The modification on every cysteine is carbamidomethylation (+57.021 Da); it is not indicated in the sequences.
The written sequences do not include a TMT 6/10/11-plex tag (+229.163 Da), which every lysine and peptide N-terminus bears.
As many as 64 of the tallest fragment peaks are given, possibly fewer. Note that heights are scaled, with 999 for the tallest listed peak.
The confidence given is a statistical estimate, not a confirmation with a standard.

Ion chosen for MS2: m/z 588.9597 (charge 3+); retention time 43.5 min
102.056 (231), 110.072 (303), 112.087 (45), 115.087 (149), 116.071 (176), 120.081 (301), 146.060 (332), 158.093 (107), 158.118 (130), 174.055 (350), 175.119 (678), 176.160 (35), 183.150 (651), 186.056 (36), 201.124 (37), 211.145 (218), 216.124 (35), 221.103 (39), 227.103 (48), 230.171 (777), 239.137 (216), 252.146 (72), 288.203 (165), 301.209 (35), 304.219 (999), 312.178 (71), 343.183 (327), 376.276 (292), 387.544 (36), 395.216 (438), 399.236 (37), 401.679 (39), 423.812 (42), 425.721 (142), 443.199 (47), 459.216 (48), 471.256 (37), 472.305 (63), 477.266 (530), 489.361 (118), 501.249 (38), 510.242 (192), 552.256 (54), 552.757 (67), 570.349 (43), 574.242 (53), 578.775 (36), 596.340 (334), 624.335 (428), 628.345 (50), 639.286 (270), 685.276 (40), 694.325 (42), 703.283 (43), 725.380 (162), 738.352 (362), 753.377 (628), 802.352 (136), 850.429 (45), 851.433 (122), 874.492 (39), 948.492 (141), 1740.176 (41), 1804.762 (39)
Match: GW[Trp->Kynurenin]FEPIVEDM[Oxidation]HR, 0.90
PTMs: oxidation to kynurenine on W2 and oxidation on M10
Chemical formula: C76[13C]4H118N19[15N]O23S
Calculated mass: 1763.8504 Da
Precursor mass error: +3.9 ppm
Share of listed intensity explained: 55%
Bond coverage: 10 of 11
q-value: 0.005
Protein's organism: Mus musculus
Measured neutral mass: 1763.857 Da
Ions assigned:
- 102.056: immonium E
- 110.072: immonium H
- 112.087: immonium R-NH3
- 120.081: immonium F
- 158.093: y(1)-NH3+
- 175.119: y(1)+
- 230.171: intact tag
- 312.178: y(2)+
- 395.216: y(3)-CH4SO+
- 401.679: y(6)++
- 459.216: y(3)+
- 477.266: b(2)+
- 510.242: y(4)-CH4SO+
- 574.242: y(4)+
- 596.340: a(3)+
- 624.335: b(3)+
- 639.286: y(5)-CH4SO+
- 685.276: y(5)-H2O+
- 703.283: y(5)+
- 725.380: a(4)+
- 738.352: y(6)-CH4SO+
- 753.377: b(4)+
- 802.352: y(6)+
- 850.429: b(5)+
- 851.433: y(7)-CH4SO+
- 948.492: y(8)-CH4SO+

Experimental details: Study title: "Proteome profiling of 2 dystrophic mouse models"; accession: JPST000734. Sample origin: Mus musculus. Conditions of this sample: strain: C57BL/6 background; material: tibialis anterior muscle; health: mixed: healthy and Duchenne muscular dystrophy models; time: 80 weeks of age; multiplexed genotypes: wild type, mdx, mdx52 (3 mice each); fraction: IEF fraction 60. Digestion enzyme: trypsin. Instrument: Q Exactive; fragmentation: HCD.